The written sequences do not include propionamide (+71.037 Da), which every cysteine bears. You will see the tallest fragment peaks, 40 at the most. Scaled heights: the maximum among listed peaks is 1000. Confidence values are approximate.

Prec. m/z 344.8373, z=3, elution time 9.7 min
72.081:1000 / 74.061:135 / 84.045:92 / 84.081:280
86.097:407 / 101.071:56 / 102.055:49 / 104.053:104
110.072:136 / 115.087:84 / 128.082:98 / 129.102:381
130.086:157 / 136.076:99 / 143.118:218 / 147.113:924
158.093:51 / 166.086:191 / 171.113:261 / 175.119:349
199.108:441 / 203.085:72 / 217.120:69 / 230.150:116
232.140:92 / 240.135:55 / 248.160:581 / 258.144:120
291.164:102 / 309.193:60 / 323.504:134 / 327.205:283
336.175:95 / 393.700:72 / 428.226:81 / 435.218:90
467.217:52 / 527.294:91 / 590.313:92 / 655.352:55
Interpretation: VM(ox)MQVHGSK
Assignment confidence: 65%
Not ruled out: VMM(ox)QVHGSK (prob. 30%)
The fragments leave the site open.
Taxon: Bos taurus
Neutral mass: 1031.490 Da
Fragment ions (best match): 72.081 is V immonium, 147.113 is y1, 129.102 is y1-H2O, 84.081 is K-NH3 immonium, 130.086 is y1-NH3, 110.072 is H immonium, 74.061 is y1++, 323.504 is p-CH4SO+++, 104.053 is M immonium, 291.164 is y3, 84.045 is Q-NH3 immonium, 527.294 is y5, 435.218 is y8-CH4SO++, 428.226 is y4, 393.700 is y7++, 217.120 is y2-NH3, 101.071 is Q immonium, 655.352 is y6, 467.217 is y8++

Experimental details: This one is from Bos taurus. Experimental condition: strain: German Holstein; material: kidney cortex and medulla; medium: total mixed ration, 15% crude protein. The peptides come from proteins digested with trypsin. Source instrument: Q Exactive HF.